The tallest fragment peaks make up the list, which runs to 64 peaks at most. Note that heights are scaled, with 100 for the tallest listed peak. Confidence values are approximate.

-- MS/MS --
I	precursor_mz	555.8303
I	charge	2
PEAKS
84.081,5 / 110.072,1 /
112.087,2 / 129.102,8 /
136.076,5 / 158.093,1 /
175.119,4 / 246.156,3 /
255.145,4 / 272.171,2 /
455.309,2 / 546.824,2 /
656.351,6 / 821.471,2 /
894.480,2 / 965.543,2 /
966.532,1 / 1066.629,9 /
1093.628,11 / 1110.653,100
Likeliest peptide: KAVRPWTPR (confidence 0.90)
Modified residues: none
Calculated mass: 1109.6458 Da
Precursor error: +0.2 ppm
Intensity explained: 78%
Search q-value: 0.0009
Source protein: 60S ribosomal protein L6 (BJF96_g4829, A0A2J8C4L0)
Residues: 43-51
Organism: Verticillium dahliae
Residues whose order the peaks leave open: K1-R4, P5-T7
Ions assigned: p 1110.653; y5 656.351; K-NH3 immonium 84.081; y1 175.119; y2-NH3 255.145; y8-NH3 965.543; b4 455.309; b7-H2O 821.471; R-NH3 immonium 112.087; p-H2O++ 546.824; y2 272.171; y7-NH3 894.480; y1-NH3 158.093

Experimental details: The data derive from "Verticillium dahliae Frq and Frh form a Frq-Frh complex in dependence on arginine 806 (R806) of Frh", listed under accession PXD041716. Species of origin: Verticillium dahliae JR2. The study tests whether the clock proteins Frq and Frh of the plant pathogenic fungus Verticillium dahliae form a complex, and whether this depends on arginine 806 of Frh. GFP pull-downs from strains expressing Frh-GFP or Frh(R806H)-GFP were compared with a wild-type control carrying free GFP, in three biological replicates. Conditions of this sample: strain: JR2; material: mycelium; medium: simulated xylem medium; time: 2 days; extract: GFP pull-down eluate. Digestion enzyme: trypsin. The instrument in this experiment was Q Exactive HF. Fragments with a clear isotope pattern were recalculated as singly charged ions.